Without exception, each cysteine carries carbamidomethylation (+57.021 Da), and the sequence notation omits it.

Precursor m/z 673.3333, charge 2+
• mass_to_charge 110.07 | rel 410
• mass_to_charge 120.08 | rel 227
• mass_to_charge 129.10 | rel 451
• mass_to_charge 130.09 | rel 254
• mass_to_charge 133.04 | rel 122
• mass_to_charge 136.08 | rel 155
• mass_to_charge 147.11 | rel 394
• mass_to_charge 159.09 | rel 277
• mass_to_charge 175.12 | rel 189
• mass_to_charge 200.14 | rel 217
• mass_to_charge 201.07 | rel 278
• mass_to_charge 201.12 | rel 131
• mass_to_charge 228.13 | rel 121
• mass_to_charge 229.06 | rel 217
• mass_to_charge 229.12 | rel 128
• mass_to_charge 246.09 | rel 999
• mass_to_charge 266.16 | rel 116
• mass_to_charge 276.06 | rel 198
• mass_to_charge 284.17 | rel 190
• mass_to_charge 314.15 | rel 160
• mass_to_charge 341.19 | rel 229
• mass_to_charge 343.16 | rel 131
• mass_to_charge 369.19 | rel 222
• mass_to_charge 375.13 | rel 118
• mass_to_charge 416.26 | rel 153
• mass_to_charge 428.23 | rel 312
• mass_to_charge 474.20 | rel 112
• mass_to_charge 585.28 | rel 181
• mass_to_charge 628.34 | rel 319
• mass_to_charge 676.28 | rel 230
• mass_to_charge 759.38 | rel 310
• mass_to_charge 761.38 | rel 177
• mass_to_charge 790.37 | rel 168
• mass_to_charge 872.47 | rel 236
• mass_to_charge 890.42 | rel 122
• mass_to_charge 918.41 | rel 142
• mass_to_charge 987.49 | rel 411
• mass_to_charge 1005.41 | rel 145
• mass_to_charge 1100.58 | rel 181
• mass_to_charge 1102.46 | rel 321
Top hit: MNIDLMSISGHK - 99%
Elemental formula: C56H96N16O18S2; Matched intensity: 62%; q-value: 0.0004; Neutral mass: 1344.652 Da; Order not fixed by the main ion series: M1-N2, S7-I8
What each peak is:
147.11: y1
284.17: y2
341.19: y3
428.23: y4
628.34: y6
759.38: y7
872.47: y8
987.49: y9
1100.58: y10
246.09: b2
474.20: b4
129.10: y1-18
130.09: y1-17
266.16: y2-18
229.06: b2-17
200.14: internal-NI-28
201.12: internal-SI
228.13: internal-NI
229.12: internal-ID
343.16: internal-NID
110.07: immonium H

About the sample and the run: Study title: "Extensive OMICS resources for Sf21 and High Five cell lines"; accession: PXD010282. Organisms in this study: Spodoptera frugiperda and Trichoplusia ni. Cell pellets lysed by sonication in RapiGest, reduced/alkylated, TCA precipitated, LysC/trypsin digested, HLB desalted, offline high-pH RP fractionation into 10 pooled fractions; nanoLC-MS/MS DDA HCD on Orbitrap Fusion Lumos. Sample conditions: strain: Sf21; material: cells; extract: tryptic peptides, high pH reversed-phase prefractionated; method: MaxQuant Andromeda peak list, HCD FTMS. The digestion used trypsin. Fragment peaks have been charge-reduced to 1+ wherever their charge could be determined.